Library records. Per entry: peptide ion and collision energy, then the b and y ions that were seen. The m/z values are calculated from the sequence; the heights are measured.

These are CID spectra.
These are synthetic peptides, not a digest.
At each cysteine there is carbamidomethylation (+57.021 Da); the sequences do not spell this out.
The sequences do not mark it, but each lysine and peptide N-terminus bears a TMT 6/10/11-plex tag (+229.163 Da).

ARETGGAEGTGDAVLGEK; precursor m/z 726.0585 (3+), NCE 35
376.28 <15> "y1"
423.27 <1> "y6^2+"
436.74 <3> "b7^2+"
457.31 <1> "b2"
501.26 <23> "b8^2+"
505.32 <12> "y2"
529.78 <2> "b9^2+"
562.34 <81> "y3"
580.30 <7> "b10^2+"
586.35 <2> "b3"
588.33 <2> "y10^2+"
608.81 <5> "b11^2+"
652.85 <2> "y11^2+"
666.32 <76> "b12^2+"
675.42 <68> "y4"
687.40 <3> "b4"
688.37 <5> "y12^2+"
701.84 <82> "b13^2+"
751.38 <100> "b14^2+"
774.49 <17> "y5"
801.44 <1> "b6"
807.92 <80> "b15^2+"
836.43 <16> "b16^2+"
845.53 <35> "y6"
872.48 <3> "b7"
900.95 <17> "b17^2+"
938.48 <2> "y17^2+"
960.56 <3> "y7"
1001.52 <10> "b8"
1017.58 <4> "y8"
1058.54 <1> "b9"
1159.59 <1> "b10"
1175.65 <6> "y10"
1331.64 <2> "b12"
1402.68 <2> "b13"
1501.74 <2> "b14"

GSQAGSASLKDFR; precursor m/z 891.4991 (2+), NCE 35
287.19 <2> "b1"
322.19 <51> "y2"
374.22 <4> "b2"
437.21 <2> "y3"
502.28 <10> "b3"
573.32 <6> "b4"
605.34 <1> "y9^2+"
630.34 <3> "b5"
673.40 <3> "b10^2+"
717.37 <7> "b6"
730.91 <17> "b11^2+"
748.41 <1> "y12^2+"
788.41 <4> "b7"
794.47 <3> "y4"
804.44 <7> "b12^2+"
875.44 <6> "b8"
907.56 <2> "y5"
988.53 <3> "b9"
994.59 <7> "y6"
1065.63 <5> "y7"
1152.66 <4> "y8"
1209.68 <12> "y9"
1280.72 <10> "y10"
1345.78 <6> "b10"
1408.77 <3> "y11"
1460.81 <100> "b11"
1495.81 <2> "y12"
1607.88 <6> "b12"

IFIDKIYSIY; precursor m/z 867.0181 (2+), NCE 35
343.25 <14> "b1"
490.32 <12> "b2"
538.35 <28> "b5^2+"
545.26 <3> "y4"
594.89 <40> "b6^2+"
603.41 <9> "b3"
622.36 <3> "y8^2+"
658.34 <6> "y5"
676.42 <43> "b7^2+"
695.89 <8> "y9^2+"
718.43 <58> "b4"
719.94 <100> "b8^2+"
776.48 <62> "b9^2+"
1015.60 <45> "y6"
1075.69 <5> "b5"
1130.63 <11> "y7"
1188.78 <6> "b6"
1243.71 <9> "y8"
1390.78 <26> "y9"

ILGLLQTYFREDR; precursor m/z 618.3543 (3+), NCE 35
175.12 <3> "y1"
290.15 <15> "y2"
343.25 <7> "b1"
419.19 <2> "y3"
443.21 <1> "y6^2+"
456.34 <4> "b2"
493.74 <2> "y7^2+"
513.36 <11> "b3"
557.77 <2> "y8^2+"
626.44 <19> "b4"
670.85 <1> "y10^2+"
699.36 <7> "y11^2+"
717.94 <13> "b10^2+"
739.53 <12> "b5"
755.90 <19> "y12^2+"
782.46 <55> "b11^2+"
839.97 <100> "b12^2+"
867.59 <4> "b6"
968.63 <3> "b7"

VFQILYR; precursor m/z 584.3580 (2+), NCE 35
175.12 <13> "y1"
329.24 <28> "b1"
338.18 <7> "y2"
451.27 <8> "y3"
476.31 <16> "b2"
564.35 <12> "y4"
604.37 <53> "b3"
692.41 <13> "y5"
717.45 <84> "b4"
830.53 <100> "b5"
839.48 <92> "y6"
993.60 <34> "b6"

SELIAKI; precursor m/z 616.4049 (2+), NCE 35
317.20 <7> "b1"
393.79 <3> "y5^2+"
446.24 <31> "b2"
458.31 <4> "y6^2+"
489.36 <22> "y2"
550.86 <88> "b6^2+"
559.33 <100> "b3"
560.40 <87> "y3"
672.41 <29> "b4"
673.48 <34> "y4"
743.45 <17> "b5"
786.57 <30> "y5"
915.61 <14> "y6"

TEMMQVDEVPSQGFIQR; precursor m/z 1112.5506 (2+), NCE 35
331.22 <2> "b1"
416.26 <2> "y3"
460.26 <15> "b2"
563.33 <4> "y4"
591.30 <16> "b3"
620.35 <5> "y5"
722.34 <16> "b4"
748.41 <2> "y6"
835.44 <4> "y7"
850.40 <34> "b5"
932.49 <100> "y8"
949.47 <22> "b6"
1031.56 <31> "y9"
1064.50 <72> "b7"
1160.61 <61> "y10"
1193.54 <48> "b8"
1275.63 <32> "y11"
1292.61 <59> "b9"
1374.70 <17> "y12"
1389.66 <1> "b10"
1476.69 <1> "b11"
1502.76 <9> "y13"
1604.75 <2> "b12"
1633.80 <10> "y14"
1764.84 <8> "y15"
1808.84 <1> "b14"
1893.88 <3> "y16"
1921.92 <2> "b15"